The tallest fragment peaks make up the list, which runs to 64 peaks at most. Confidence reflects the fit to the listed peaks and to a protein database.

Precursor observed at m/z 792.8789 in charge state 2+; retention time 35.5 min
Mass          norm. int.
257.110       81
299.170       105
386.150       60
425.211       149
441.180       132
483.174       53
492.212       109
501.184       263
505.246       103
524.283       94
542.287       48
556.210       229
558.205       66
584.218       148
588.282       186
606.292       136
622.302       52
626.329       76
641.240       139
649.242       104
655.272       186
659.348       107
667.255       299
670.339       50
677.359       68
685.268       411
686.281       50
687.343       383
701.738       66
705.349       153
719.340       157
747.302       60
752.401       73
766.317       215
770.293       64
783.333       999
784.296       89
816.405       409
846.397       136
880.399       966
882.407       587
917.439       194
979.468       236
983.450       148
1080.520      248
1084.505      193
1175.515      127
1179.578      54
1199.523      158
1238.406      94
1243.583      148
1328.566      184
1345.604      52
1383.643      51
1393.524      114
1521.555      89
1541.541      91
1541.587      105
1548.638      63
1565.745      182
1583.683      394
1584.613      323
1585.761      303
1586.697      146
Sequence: GGQVYTVPVGGM(+15.99)M(+15.99)TR, 90%
PTMs: oxidation on M12 and oxidation on M13
Elemental formula: C66H109N19O22S2
Theoretical neutral mass: 1583.7436 Da
Precursor mass error: -0.2 ppm
Intensity explained: 32%
Bond coverage: 4 of 14
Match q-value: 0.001
Interpreted peaks:
ion	m/z
y8	880.399
y8-CH4SO	816.405
b7-H2O	687.343
y6-NH3	667.255
y10	1080.520
y9	979.468
y7-NH3	766.317
b6-H2O	588.282
b7	705.349
y11	1243.583
b6	606.292
b5	505.246
a7	677.359
y11-CH4SO	1179.578
y11++	622.302

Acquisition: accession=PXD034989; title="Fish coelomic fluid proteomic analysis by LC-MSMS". Digestion enzyme: trypsin. Run on timsTOF Pro.